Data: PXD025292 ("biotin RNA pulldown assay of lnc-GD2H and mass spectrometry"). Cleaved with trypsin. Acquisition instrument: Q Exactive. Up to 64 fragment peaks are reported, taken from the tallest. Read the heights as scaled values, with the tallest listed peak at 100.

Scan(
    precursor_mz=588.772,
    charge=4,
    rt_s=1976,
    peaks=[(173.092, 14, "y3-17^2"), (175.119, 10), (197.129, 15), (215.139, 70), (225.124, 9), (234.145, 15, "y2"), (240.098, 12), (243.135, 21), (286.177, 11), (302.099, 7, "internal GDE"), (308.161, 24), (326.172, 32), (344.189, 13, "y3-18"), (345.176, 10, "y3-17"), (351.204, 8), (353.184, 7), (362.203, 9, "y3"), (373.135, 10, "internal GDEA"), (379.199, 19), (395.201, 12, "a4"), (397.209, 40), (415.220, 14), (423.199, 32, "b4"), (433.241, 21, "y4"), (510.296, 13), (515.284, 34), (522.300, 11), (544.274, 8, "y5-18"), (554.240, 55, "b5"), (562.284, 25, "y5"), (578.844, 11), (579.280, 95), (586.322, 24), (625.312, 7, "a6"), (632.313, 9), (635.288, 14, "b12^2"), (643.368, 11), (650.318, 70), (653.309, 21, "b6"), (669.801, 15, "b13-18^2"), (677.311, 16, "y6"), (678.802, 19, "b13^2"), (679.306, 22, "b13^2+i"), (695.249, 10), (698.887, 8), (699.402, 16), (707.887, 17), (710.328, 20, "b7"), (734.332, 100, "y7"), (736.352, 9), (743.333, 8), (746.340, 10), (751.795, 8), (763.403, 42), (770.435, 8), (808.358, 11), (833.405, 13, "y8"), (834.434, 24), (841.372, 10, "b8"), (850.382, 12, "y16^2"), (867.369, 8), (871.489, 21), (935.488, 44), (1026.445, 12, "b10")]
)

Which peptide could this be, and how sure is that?
HQ(deam)GVMVGMGQKDSYVGDEAQSK, probability 95%

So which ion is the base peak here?
At m/z 734.332 the ion is y7, which denotes the last 7 residues (GDEAQSK), charge 1+.

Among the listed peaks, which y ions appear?
y2, y3, y4, y5, y6, y7, y8 and y16.

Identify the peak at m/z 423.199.
It is b4 at m/z 423.199: the first 4 residues (HQGV), charge 1+.